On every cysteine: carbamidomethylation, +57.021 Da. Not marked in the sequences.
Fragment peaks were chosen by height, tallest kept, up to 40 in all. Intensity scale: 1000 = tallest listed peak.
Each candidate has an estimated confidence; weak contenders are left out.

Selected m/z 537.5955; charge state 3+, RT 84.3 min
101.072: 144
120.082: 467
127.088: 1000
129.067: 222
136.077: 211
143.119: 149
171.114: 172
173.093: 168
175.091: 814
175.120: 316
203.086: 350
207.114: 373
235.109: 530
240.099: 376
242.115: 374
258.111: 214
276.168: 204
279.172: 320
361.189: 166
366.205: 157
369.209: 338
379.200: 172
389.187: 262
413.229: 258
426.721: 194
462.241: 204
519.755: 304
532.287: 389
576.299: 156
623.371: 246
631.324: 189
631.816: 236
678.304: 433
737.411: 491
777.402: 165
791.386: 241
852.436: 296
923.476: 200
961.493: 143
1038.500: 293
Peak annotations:
  175.120 y_1 +R
  276.168 y_2 +T
  413.229 y_3 +H
  623.371 y_5 +PL
  737.411 y_7 +GG
  369.209 y_7++
  852.436 y_8 +D
  426.721 y_8++
  923.476 y_9 +A
  462.241 y_9++
  1038.500 y_10 +D
  519.755 y_10++
  576.299 y_11++ +L
  203.086 b_2 +AM
  631.324 y_12-H2O++
  631.816 y_12-NH3++
  175.091 a_2
  240.099 EQ-H2O internal
  258.111 EQ internal
  101.072 imm Q
Candidate: AMEQLDADGGPLHTR
Confidence: 0.99
Could also be: n/a
PTMs: none | Monoisotopic mass: 1609.7519 Da | Precursor error: +7.9 ppm | Bonds covered: 10 of 14

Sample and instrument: Sample species: Homo sapiens. Experimental condition: method: Q Exactive, LC-MS/MS. Precursor fragmentation: HCD.